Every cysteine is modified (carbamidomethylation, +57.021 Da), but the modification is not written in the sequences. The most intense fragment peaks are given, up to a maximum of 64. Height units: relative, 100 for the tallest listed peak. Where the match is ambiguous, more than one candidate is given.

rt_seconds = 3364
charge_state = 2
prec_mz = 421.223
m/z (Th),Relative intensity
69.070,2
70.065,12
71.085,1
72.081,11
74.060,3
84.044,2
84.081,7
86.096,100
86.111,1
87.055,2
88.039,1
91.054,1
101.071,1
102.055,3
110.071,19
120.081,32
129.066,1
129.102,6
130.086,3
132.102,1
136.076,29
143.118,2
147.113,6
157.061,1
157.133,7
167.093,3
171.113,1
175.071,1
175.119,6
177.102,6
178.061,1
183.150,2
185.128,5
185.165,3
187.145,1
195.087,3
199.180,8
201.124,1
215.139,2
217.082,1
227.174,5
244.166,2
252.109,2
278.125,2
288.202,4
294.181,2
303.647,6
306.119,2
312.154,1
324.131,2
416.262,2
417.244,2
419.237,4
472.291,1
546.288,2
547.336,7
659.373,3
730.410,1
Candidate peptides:
* [Gln->pyro-Glu]-QALEELR (confident)
Modified residues: cyclisation to pyroglutamate on the N-terminus | Chemical formula: C36H60N10O13 | Matched intensity: 35% | Stretches of unproven order: none
Explained peaks:
mz,ion
84.044,a1
86.096,L/I immonium
101.071,Q immonium
102.055,E immonium
175.119,y1
288.202,y2
417.244,y3
546.288,y4
659.373,y5
730.410,y6

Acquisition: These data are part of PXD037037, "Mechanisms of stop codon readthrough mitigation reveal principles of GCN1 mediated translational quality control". Organisms in this study: Caenorhabditis elegans and Homo sapiens. For digestion, trypsin was used. Acquisition: HCD on Q Exactive HF.